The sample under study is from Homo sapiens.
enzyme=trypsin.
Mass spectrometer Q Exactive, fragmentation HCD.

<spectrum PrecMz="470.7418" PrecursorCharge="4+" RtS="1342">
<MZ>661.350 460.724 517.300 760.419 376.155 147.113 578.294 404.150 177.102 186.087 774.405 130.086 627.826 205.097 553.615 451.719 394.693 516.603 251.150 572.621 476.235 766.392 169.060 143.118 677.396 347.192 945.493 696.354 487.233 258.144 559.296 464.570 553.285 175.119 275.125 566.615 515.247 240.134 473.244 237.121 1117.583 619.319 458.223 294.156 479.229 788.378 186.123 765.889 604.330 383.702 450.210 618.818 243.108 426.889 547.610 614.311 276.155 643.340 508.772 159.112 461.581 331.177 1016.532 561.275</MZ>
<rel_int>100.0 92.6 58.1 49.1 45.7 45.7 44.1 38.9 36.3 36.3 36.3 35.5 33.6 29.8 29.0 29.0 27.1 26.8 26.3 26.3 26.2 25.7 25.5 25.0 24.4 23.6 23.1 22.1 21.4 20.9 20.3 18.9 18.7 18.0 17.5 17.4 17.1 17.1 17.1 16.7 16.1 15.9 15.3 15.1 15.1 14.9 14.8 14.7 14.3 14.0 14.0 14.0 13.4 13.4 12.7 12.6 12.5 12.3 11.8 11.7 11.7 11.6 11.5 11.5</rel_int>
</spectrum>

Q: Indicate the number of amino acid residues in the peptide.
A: 18 residues in total.

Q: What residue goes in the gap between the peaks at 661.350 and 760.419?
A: Difference 99.069, in line with valine (V) (residue mass 99.068).

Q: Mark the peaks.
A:
m/z 147.113: y1 +K
m/z 276.155: y2 +E
m/z 347.192: y3 +A
m/z 476.235: y4 +E
m/z 604.330: y5 +K
m/z 661.350: y6 +G
m/z 331.177: y6^2+
m/z 760.419: y7 +V
m/z 945.493: y9 +GQ
m/z 1016.532: y10 +A
m/z 508.772: y10^2+
m/z 1117.583: y11 +T
m/z 559.296: y11^2+
m/z 627.826: y12^2+ +H
m/z 696.354: y13^2+ +H
m/z 464.570: y13^3+
m/z 774.405: y15^2+ +GV
m/z 516.603: y15^3+
m/z 578.294: y17^3+ +GQ
m/z 205.097: b2 +FG
m/z 130.086: y1-NH3
m/z 258.144: y2-H2O
m/z 458.223: y4-H2O
m/z 294.156: y5-NH3^2+
m/z 643.340: y6-H2O
m/z 618.818: y12-H2O^2+
m/z 765.889: y15-NH3^2+
m/z 177.102: a2
m/z 186.087: int(GQ)
m/z 186.123: int(GK)
m/z 243.108: int(GQG)
m/z 275.125: int(HH)
m/z 619.319: y12-H2O^2+ 13C
m/z 766.392: y15-NH3^2+ 13C

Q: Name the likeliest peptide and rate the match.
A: FGQGVHHTAGQVGKEAEK (confidence 0.99)

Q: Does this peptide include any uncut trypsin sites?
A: The missed-cleavage count is 1, with no cut after K14.

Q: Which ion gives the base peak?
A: m/z 661.350 represents y6, namely the last 6 residues (GKEAEK), charge 1+.